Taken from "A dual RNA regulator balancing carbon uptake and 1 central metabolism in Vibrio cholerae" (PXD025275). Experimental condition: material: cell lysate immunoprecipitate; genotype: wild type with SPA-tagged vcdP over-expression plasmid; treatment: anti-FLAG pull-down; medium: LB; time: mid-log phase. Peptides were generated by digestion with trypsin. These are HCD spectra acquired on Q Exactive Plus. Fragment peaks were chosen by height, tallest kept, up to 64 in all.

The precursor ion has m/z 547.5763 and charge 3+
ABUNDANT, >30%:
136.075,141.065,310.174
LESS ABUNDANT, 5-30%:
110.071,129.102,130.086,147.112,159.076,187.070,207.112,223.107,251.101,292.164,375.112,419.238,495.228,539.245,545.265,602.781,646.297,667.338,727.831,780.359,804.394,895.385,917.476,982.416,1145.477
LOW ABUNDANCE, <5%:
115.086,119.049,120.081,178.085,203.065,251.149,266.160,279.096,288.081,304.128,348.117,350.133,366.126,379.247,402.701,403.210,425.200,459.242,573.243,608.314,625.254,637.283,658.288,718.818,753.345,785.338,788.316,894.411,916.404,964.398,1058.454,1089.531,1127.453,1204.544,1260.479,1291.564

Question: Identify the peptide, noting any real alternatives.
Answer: ADYSDGDIHKNDYK [high]

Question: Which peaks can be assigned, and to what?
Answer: {"110.071": "Imm-H", "129.102": "y1-18", "130.086": "y1-17", "136.075": "Imm-Y", "147.112": "y1", "159.076": "a2", "187.070": "b2", "203.065": "internal SD", "223.107": "internal YS-28", "251.101": "internal YS", "251.149": "internal IH", "266.160": "internal HK", "279.096": "internal DY", "288.081": "internal DGD", "292.164": "y2-18", "310.174": "y2", "348.117": "internal DYS-18", "350.133": "b3", "366.126": "internal DYS", "375.112": "internal SDGD", "402.701": "y6^2", "425.200": "y3", "459.242": "y7^2", "495.228": "internal HKND", "539.245": "y4", "545.265": "y9^2", "602.781": "y10^2", "637.283": "y11-18^2", "646.297": "y11^2", "667.338": "y5", "718.818": "y12-18^2", "727.831": "y12^2", "785.338": "y13^2", "804.394": "y6", "917.476": "y7", "1089.531": "y9", "1204.544": "y10"}